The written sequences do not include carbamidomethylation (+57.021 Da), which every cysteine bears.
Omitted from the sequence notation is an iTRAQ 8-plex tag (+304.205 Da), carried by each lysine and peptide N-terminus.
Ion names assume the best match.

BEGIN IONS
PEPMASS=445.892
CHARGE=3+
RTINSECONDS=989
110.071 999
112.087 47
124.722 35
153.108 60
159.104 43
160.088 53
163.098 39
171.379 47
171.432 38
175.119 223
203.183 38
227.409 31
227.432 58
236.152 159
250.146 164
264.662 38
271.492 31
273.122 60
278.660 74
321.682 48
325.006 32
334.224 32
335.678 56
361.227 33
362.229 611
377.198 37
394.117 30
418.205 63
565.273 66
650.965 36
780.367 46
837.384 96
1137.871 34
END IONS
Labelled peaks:
175.119  y1+
418.205  y3+
565.273  y4+
780.367  y6+
837.384  y7+
362.229  b1+
250.146  b2++
278.660  b3++
335.678  b4++
273.122  y2-NH3+
377.198  b5-H2O++
110.071  imm(H)
112.087  imm(R-NH3)
Proposed peptides: {"GHGNTFQDR": "very high, 99%"}
Modified residues: only the fixed ones
Theoretical neutral mass: 1334.6634 Da
Precursor neutral mass: 1334.654 Da

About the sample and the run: The sample derives from Capra hircus. For digestion, trypsin was used. Spectra were acquired on Q Exactive HF.